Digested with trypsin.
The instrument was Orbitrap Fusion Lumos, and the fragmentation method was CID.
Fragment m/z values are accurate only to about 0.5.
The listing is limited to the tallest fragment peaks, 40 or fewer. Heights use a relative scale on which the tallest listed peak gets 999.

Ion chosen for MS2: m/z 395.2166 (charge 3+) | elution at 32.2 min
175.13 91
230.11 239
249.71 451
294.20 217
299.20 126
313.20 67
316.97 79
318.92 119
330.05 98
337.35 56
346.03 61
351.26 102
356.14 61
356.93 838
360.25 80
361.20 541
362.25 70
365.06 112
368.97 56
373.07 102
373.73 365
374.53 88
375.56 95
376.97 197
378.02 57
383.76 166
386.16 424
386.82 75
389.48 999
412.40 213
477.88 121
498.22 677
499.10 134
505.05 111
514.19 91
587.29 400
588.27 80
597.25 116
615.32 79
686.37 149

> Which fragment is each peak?
* 175.13 = y1 +R
* 361.20 = y3 +GE
* 498.22 = y4 +H
* 249.71 = y4 2+
* 597.25 = y5 +V
* 299.20 = y5 2+
* 477.88 = y6 2+ +K(tmt)
* 318.92 = y6 3+
* 356.93 = y7 3+ +N
* 230.11 = b2 +DN
* 587.29 = b3 +K(tmt)
* 686.37 = b4 +V
* 412.40 = b5 2+ +H
* 294.20 = b3 2+ or b6 3+
* 389.48 = prec-H2O 3+
* 362.25 = y3 iso1
* 499.10 = y4 iso1
* 588.27 = b3 iso1

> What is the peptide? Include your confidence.
DNK(tmt)VHGER
Reliability: very strong, 99%

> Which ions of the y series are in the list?
y1, y3, y4, y5, y6 and y7.